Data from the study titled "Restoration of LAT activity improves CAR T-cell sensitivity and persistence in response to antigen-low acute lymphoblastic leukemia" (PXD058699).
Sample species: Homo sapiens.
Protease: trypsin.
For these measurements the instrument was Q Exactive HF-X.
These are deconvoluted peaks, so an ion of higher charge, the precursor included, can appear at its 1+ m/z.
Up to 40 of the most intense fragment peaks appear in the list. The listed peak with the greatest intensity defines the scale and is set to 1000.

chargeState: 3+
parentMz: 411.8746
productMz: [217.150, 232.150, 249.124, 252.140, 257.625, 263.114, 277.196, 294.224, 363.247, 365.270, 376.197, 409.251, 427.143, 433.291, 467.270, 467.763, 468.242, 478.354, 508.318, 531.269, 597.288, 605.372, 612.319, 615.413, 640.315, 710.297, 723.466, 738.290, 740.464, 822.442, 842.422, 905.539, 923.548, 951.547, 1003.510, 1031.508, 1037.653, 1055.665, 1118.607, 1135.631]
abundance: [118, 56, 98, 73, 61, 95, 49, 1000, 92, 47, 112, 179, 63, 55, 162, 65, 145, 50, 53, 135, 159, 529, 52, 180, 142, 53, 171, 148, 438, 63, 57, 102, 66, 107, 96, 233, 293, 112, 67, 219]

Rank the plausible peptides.
K(+4)S(ph)R(+6)S(ph)PVDLR(+6)
Confidence in the match: high

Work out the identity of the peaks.
294.224,y2
605.372,y5
409.251,y3
531.269,b4-H3PO4
1003.510,y8-H3PO4
842.422,b7-H3PO4
508.318,y4
277.196,y2-NH3

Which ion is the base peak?
m/z 294.224 represents y2, namely the last 2 residues (LR), charge 1+.

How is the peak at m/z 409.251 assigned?
Ion y3 is the peak at m/z 409.251: the last 3 residues (DLR), charge 1+.

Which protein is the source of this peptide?
Serine/threonine-protein kinase PRP4 homolog (PRP4K, Q13523), residues 291 to 299.